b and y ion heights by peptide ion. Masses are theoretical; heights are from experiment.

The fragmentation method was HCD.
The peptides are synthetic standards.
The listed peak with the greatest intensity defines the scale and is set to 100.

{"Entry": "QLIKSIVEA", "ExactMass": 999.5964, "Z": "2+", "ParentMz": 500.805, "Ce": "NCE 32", "peaks": [[219.098, 100, "y2"], [759.461, 94, "y7"], [242.150, 86, "b2"], [646.377, 62, "y6"], [683.445, 57, "b6"], [355.234, 55, "b3"], [456.282, 46, "b8^2"], [782.513, 44, "b7"], [318.166, 36, "y3"], [570.361, 28, "b5"], [872.545, 9, "y8"], [911.556, 6, "b8"], [342.226, 5, "b6^2"], [391.760, 4, "b7^2"]]}

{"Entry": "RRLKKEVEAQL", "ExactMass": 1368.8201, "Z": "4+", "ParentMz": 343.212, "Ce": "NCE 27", "peaks": [[370.896, 100, "b9^3"], [520.322, 59, "b8^2"], [555.841, 38, "b9^2"], [455.801, 30, "b7^2"], [413.582, 24, "b10^3"], [132.102, 23, "y1"], [347.217, 18, "b8^3"], [406.267, 12, "b6^2"], [304.203, 9, "b7^3"], [313.210, 2, "b2"], [341.745, 2, "b5^2"], [811.526, 1, "b6"]]}

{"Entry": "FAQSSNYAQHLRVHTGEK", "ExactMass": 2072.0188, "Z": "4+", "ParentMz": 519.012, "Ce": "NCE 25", "peaks": [[576.292, 100, "y15^3"], [618.978, 88, "y16^3"], [642.657, 54, "y17^3"], [219.113, 51, "b2"], [863.935, 35, "y15^2"], [638.349, 33, "y11^2"], [547.274, 33, "b14^3"], [547.281, 33, "y14^3"], [820.408, 25, "b14^2"], [820.419, 25, "y14^2"], [719.881, 21, "y12^2"], [602.831, 21, "y10^2"], [776.903, 16, "y13^2"], [538.802, 13, "y9^2"], [347.171, 8, "b3"], [480.257, 6, "y12^3"], [147.113, 4, "y1"]]}

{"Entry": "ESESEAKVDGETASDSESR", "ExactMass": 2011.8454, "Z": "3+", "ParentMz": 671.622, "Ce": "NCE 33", "peaks": [[680.285, 100, "y6"], [751.322, 50, "y7"], [478.226, 41, "y4"], [593.253, 39, "y5"], [852.369, 30, "y8"], [262.151, 21, "y2"], [217.082, 21, "b2"], [834.371, 19, "y16^2"], [1153.460, 14, "y11"], [726.334, 11, "y14^2"], [1038.433, 11, "y10"], [898.893, 9, "y17^2"], [1252.529, 8, "y12"], [690.815, 7, "y13^2"], [391.194, 5, "y3"], [942.409, 5, "y18^2"], [175.119, 5, "y1"], [346.124, 5, "b3"], [790.855, 4, "y15^2"], [1161.491, 3, "b11"], [860.400, 3, "b8"], [876.358, 2, "b17^2"], [426.688, 2, "y8^2"], [981.412, 2, "y9"], [340.646, 2, "y6^2"], [433.157, 2, "b4"], [975.427, 1, "b9"], [1032.448, 1, "b10"], [239.616, 1, "y4^2"]]}

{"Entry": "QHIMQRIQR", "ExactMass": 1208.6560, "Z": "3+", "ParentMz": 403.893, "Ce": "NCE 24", "peaks": [[472.777, 100, "y7^2"], [416.235, 71, "y6^2"], [350.714, 13, "y5^2"], [541.306, 12, "y8^2"], [175.119, 6, "y1"], [286.685, 3, "y4^2"], [266.125, 2, "b2"], [303.178, 2, "y2"], [518.279, 2, "b8^2"], [379.209, 1, "b3"]]}

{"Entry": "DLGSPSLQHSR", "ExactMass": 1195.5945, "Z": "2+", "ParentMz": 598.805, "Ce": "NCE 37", "peaks": [[824.437, 100, "y7"], [229.118, 60, "b2"], [412.722, 51, "y7^2"], [968.491, 41, "y9"], [286.140, 40, "b3"], [727.385, 30, "y6"], [527.268, 21, "y4"], [399.210, 21, "y3"], [175.119, 18, "y1"], [640.353, 17, "y5"], [262.151, 13, "y2"], [911.469, 10, "y8"], [456.238, 6, "y8^2"], [364.196, 6, "y6^2"], [373.172, 5, "b4"], [484.749, 3, "y9^2"], [320.680, 3, "y5^2"], [541.291, 2, "y10^2"]]}

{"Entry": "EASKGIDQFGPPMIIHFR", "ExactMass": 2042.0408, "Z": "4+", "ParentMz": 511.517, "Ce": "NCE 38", "peaks": [[913.508, 100, "y7"], [572.330, 38, "y4"], [685.414, 36, "y5"], [459.246, 35, "y3"], [505.784, 33, "y8^2"], [816.455, 33, "y6"], [457.257, 32, "y7^2"], [175.119, 20, "y1"], [322.187, 15, "y2"], [337.525, 9, "y8^3"], [701.346, 7, "b7"], [1010.560, 7, "y8"], [408.731, 3, "y6^2"], [1067.582, 3, "y9"], [230.127, 3, "y3^2"], [201.087, 3, "b2"], [534.295, 3, "y9^2"], [829.405, 2, "b8"]]}

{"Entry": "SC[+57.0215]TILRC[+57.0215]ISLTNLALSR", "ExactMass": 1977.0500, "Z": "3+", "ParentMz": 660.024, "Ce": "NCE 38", "peaks": [[175.119, 100, "y1"], [446.272, 65, "y4"], [866.001, 64, "y15^2"], [673.399, 52, "y6"], [774.447, 48, "y7"], [974.563, 35, "y9"], [559.356, 34, "y5"], [815.477, 32, "y14^2"], [248.070, 29, "b2"], [887.531, 27, "y8"], [375.235, 26, "y3"], [1091.534, 20, "b9"], [262.151, 18, "y2"], [1247.678, 14, "y11"], [349.118, 14, "b3"], [891.418, 12, "b7"], [758.935, 11, "y13^2"], [731.387, 11, "b6"], [1004.502, 10, "b8"], [575.286, 9, "b5"], [462.202, 9, "b4"]]}

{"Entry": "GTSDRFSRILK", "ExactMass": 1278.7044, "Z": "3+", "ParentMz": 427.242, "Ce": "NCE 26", "peaks": [[561.325, 100, "y9^2"], [567.307, 21, "b10^2"], [147.113, 19, "y1"], [159.076, 10, "b2"], [460.295, 9, "y7^2"], [517.809, 8, "y8^2"], [611.849, 6, "y10^2"], [454.223, 5, "b8^2"], [510.765, 3, "b9^2"], [260.197, 3, "y2"]]}

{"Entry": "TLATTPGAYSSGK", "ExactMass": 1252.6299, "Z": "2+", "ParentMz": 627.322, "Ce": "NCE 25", "peaks": [[766.373, 100, "y8"], [1039.505, 62, "y11"], [215.139, 58, "b2"], [968.468, 34, "y10"], [867.421, 28, "y9"], [286.176, 23, "b3"], [383.690, 9, "y8^2"], [488.271, 7, "b5"], [387.224, 7, "b4"], [669.320, 5, "y7"], [147.113, 5, "y1"], [520.256, 4, "y11^2"], [378.198, 4, "y4"], [204.134, 3, "y2"]]}

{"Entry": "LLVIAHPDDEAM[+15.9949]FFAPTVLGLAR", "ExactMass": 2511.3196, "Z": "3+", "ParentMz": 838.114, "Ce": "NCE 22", "peaks": [[826.515, 100, "y8"], [661.326, 55, "b12^2"], [413.761, 55, "y8^2"], [734.861, 38, "b13^2"], [897.552, 36, "y9"], [808.395, 24, "b14^2"], [843.913, 22, "b15^2"], [1044.620, 16, "y10"], [449.279, 14, "y9^2"], [416.262, 13, "y4"], [1321.646, 10, "b12"], [529.346, 9, "y5"], [1191.688, 7, "y11"], [587.809, 7, "b11^2"], [1174.610, 7, "b11"], [669.866, 5, "y12^2"], [227.175, 5, "b2"], [1686.820, 5, "b15"], [596.348, 4, "y11^2"], [1468.714, 4, "b13"], [326.244, 3, "b3"], [729.462, 3, "y7"], [246.156, 3, "y2"], [628.414, 3, "y6"], [522.814, 2, "y10^2"], [1143.583, 2, "y21^2"], [647.424, 2, "b6"], [1615.782, 2, "b14"], [1103.573, 2, "b10"], [359.240, 1, "y3"], [175.119, 1, "y1"], [1094.049, 1, "y20^2"], [439.328, 1, "b4"], [705.384, 1, "y13^2"], [510.365, 1, "b5"], [1049.040, 1, "b19^2"], [974.531, 1, "b9"], [552.290, 1, "b10^2"], [942.964, 1, "b17^2"], [933.459, 1, "y17^2"], [1037.507, 1, "y19^2"], [992.498, 1, "b18^2"], [1001.988, 1, "y18^2"], [892.440, 1, "b16^2"], [1338.724, 1, "y12"], [1077.551, 1, "b20^2"], [859.504, 1, "b8"], [1134.093, 1, "b21^2"]]}

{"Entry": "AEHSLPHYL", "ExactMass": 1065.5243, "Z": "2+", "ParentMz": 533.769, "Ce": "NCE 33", "peaks": [[386.690, 100, "b7^2"], [433.730, 80, "y7^2"], [529.277, 76, "y4"], [295.165, 72, "y2"], [772.374, 42, "b7"], [538.262, 42, "b5"], [338.146, 41, "b3"], [729.393, 34, "y6"], [432.224, 33, "y3"], [425.178, 28, "b4"], [635.315, 27, "b6"], [468.222, 18, "b8^2"], [866.452, 16, "y7"], [201.087, 13, "b2"], [642.361, 11, "y5"], [132.102, 7, "y1"], [498.251, 6, "y8^2"], [318.161, 6, "b6^2"], [365.200, 3, "y6^2"]]}

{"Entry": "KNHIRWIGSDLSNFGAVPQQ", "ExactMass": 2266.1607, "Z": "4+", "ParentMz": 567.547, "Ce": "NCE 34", "peaks": [[147.076, 100, "y1"], [372.188, 67, "y3"], [604.320, 48, "b10^2"], [761.400, 41, "b13^2"], [660.862, 18, "b11^2"], [704.378, 14, "b12^2"], [898.963, 13, "b16^2"], [863.445, 11, "b15^2"], [471.256, 6, "y4"], [835.469, 5, "b6"], [834.934, 4, "b14^2"], [649.389, 4, "b5"], [380.204, 4, "b3"], [474.780, 4, "b7^2"], [243.145, 4, "b2"], [275.135, 3, "y2"]]}

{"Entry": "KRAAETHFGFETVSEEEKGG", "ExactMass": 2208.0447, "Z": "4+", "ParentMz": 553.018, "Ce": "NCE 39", "peaks": [[499.762, 100, "b9^2"], [637.817, 91, "b11^2"], [397.717, 78, "b7^2"], [261.156, 75, "y3"], [573.296, 74, "b10^2"], [471.251, 65, "b8^2"], [735.316, 61, "y7"], [794.427, 46, "b7"], [519.241, 39, "y5"], [688.341, 37, "b12^2"], [390.198, 35, "y4"], [556.320, 25, "b5"], [648.284, 21, "y6"], [657.368, 13, "b6"], [941.495, 12, "b8"], [133.061, 11, "y2"], [564.278, 8, "b15^3"], [998.517, 8, "b9"], [642.290, 5, "y18^3"], [285.203, 4, "b2"], [650.306, 4, "b17^3"], [368.161, 4, "y7^2"], [427.278, 4, "b4"]]}